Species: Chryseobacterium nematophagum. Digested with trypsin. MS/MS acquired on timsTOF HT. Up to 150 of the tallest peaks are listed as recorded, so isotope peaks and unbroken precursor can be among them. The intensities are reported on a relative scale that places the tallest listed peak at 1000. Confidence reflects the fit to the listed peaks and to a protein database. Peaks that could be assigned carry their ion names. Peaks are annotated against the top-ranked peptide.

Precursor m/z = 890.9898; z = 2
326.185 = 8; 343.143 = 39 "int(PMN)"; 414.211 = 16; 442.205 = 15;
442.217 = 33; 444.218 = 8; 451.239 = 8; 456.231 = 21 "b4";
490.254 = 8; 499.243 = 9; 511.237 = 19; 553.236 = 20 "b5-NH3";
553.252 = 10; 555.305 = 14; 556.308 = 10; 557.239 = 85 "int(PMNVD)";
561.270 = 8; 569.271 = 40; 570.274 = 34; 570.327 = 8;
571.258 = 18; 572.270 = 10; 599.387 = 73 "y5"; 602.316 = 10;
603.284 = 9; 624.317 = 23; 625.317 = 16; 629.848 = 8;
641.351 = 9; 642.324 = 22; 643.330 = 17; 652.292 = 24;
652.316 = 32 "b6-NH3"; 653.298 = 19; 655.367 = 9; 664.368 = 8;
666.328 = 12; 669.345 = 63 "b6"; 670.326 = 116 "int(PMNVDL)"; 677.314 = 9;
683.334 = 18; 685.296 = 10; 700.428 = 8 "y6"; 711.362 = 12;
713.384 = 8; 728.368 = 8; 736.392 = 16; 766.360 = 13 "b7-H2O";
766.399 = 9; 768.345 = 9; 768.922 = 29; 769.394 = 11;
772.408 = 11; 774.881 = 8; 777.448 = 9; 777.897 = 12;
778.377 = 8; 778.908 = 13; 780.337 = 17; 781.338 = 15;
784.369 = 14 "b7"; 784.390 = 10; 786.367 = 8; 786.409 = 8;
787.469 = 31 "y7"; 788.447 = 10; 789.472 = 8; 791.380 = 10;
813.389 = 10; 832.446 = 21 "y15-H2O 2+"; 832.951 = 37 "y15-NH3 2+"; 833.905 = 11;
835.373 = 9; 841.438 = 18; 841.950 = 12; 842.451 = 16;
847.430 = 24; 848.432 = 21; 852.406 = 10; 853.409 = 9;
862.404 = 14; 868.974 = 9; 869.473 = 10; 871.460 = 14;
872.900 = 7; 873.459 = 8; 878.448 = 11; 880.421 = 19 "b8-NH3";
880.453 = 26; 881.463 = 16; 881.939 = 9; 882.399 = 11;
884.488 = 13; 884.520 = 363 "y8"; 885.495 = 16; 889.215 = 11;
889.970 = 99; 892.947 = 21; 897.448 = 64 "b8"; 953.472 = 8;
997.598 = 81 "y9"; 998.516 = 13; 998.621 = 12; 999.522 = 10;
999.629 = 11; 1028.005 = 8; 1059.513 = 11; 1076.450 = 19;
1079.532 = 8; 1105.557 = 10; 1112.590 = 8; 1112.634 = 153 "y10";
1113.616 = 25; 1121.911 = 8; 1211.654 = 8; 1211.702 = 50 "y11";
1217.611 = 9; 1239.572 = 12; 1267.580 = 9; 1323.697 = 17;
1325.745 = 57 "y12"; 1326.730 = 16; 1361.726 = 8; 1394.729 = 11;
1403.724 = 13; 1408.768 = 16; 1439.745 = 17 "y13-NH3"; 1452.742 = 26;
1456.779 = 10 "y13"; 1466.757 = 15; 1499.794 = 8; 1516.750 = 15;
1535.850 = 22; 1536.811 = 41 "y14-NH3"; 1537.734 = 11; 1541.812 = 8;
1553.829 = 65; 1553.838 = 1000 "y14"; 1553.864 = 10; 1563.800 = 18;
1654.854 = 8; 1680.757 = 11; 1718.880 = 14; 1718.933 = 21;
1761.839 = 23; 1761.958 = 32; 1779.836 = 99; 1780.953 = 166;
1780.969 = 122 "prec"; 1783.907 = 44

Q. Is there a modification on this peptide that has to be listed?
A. None.

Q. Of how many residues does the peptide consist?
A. A total of 16 residues.

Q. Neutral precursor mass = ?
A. 1779.965 Da, obtained as 2 × (m/z − 1.00728).

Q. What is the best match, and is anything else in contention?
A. VQPMNVDLPSTPLITR
Probability correct: 99%

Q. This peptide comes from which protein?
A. Gingipain domain-containing protein (D1632_07895, A0A3M7L9W7), residues 298 to 313 (other genes whose proteins hold it: 1).

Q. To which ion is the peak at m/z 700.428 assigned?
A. m/z 700.428: y6, the last 6 residues (TPLITR), charge 1+.

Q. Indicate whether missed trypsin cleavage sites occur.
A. Zero missed sites.

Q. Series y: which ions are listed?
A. y5, y6, y7, y8, y9, y10, y11, y12, y13 and y14.